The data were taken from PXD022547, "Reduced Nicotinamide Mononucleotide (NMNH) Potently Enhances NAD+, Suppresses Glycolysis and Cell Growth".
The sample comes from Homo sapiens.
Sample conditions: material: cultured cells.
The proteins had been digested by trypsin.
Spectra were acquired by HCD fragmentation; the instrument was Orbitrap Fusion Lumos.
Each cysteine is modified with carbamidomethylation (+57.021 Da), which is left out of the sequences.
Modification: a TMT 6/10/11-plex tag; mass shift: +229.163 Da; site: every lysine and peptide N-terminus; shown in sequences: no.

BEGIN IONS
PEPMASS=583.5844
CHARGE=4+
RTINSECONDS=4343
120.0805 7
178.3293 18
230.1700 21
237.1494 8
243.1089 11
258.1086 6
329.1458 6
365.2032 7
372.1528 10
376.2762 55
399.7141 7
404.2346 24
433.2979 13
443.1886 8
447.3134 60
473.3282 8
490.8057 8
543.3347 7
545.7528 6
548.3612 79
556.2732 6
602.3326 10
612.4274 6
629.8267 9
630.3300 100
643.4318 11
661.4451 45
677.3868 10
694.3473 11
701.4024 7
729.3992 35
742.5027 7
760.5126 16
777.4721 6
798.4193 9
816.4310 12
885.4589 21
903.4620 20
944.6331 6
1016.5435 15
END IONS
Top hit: SSPEVSSINQEALVLTAK - 99%
Chemical formula: C96[13C]8H177N23[15N]2O34
Calculated mass: 2330.3099 Da
Precursor error: -0.6 ppm
Share of listed intensity explained: 81%
Protein match: Chromatin accessibility complex protein 1 (CHRAC1, Q9NRG0)
Location: 30-47
Species: Homo sapiens
Neutral mass: 2330.308 Da
Residues whose order the peaks leave open: S1-S2, P3-E4, N9-E11, A12-L13
Interpreted peaks: y1 376.2762 | y2 447.3134 | y3 548.3612 | y4 661.4451 | y5 760.5126 | y7 944.6331 | b2 404.2346 | b4 630.3300 | b5 729.3992 | b6 816.4310 | b7 903.4620 | b8 1016.5435 | y4-H2O 643.4318 | y5-H2O 742.5027 | b6-H2O 798.4193 | b7-H2O 885.4589 | a4 602.3326 | a5 701.4024 | internal-NQ 243.1089 | internal-QE 258.1086 | internal-QEA 329.1458 | internal-NQE 372.1528 | internal-NQEA 443.1886 | tag ion 230.1700